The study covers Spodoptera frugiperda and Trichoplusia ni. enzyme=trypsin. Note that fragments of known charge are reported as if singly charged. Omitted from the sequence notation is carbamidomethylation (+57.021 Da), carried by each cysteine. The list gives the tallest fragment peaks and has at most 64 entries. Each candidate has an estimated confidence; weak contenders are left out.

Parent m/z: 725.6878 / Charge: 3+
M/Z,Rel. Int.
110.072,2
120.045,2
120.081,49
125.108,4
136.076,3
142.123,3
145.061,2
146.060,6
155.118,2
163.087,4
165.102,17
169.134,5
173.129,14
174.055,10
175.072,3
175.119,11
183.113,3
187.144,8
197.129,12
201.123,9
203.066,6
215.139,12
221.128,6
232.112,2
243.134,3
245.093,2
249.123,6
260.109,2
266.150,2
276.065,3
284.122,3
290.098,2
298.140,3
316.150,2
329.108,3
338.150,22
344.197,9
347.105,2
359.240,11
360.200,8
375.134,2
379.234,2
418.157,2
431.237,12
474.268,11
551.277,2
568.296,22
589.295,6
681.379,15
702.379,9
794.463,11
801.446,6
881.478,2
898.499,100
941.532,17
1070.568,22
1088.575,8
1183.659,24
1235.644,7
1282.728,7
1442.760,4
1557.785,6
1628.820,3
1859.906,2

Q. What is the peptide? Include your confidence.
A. LSDSGSADCVLEFLLHAGQR, 99%

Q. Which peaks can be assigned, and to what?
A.
imm(F)	120.081
y10	1183.659
y5	568.296
y9	1070.568
y8	941.532
y6	681.379
a2	173.129
internal-LE-CO	215.139
y4	431.237
y1	175.119
y7	794.463
b2	201.123
y3	360.200
y11	1282.728
y13	1557.785
internal-SD	203.066
y12	1442.760
b3-H2O	298.140
y14	1628.820
internal-DC	276.065
internal-SD-CO	175.072
b2-H2O	183.113
internal-LE	243.134
y17	1859.906
internal-CV-CO	232.112
b3	316.150
internal-DCV	375.134
internal-SDS	290.098
internal-CV	260.109
imm(H)	110.072
internal-ADC	347.105
internal-SG	145.061

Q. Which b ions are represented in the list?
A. b2 and b3.

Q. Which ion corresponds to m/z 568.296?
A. m/z 568.296, ion y5, the last 5 residues (HAGQR), charge 1+.

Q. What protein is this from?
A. glutamate synthase (NADH) (LOC118262156, A0A9R0EEA1, Spodoptera frugiperda), residues 287 to 306; it is shared, with other genes numbering 1.

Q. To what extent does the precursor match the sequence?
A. Calculated m/z 725.6881 implies an error of -0.5 ppm.